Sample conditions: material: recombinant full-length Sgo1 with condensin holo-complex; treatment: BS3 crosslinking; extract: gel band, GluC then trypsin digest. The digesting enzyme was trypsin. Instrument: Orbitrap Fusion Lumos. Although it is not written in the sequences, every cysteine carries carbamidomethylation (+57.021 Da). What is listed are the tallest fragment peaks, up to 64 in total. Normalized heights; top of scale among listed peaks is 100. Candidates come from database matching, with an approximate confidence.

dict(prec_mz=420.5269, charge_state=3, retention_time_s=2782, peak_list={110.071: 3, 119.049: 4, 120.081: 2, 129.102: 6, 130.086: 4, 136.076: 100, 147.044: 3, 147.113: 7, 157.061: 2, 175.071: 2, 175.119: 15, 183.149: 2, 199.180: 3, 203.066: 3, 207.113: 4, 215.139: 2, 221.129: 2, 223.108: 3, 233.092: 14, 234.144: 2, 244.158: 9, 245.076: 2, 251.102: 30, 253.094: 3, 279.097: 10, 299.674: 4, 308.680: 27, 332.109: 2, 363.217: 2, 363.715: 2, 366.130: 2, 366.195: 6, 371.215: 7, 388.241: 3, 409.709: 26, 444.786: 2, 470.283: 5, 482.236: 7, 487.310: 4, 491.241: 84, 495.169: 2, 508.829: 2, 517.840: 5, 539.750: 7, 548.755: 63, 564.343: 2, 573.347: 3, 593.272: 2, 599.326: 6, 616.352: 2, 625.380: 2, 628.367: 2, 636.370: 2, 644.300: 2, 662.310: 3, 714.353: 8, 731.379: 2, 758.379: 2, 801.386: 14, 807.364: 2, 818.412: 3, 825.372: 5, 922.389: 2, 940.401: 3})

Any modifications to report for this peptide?
No, there is none to report.

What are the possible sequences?
YDYSDEVGRR
Confidence: 99%
Not ruled out: none close

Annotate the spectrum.
136.076: Y immonium
175.071: int SD-CO
175.119: y1
203.066: int SD
244.158: y4^2
245.076: int DE
251.102: a2
279.097: b2
299.674: y5-H2O^2
308.680: y5^2
332.109: int SDE
366.130: int DYS
366.195: y6^2
371.215: y3-NH3
388.241: y3
409.709: y7^2
470.283: y4-NH3
482.236: y8-H2O^2
487.310: y4
491.241: y8^2
495.169: int YSDE
539.750: y9-H2O^2
548.755: y9^2
599.326: y5-NH3
616.352: y5
714.353: y6-NH3
731.379: y6
801.386: y7-NH3
818.412: y7

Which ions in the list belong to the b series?
b2.

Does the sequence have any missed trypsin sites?
Cleavage did not occur after R9; the total is 1.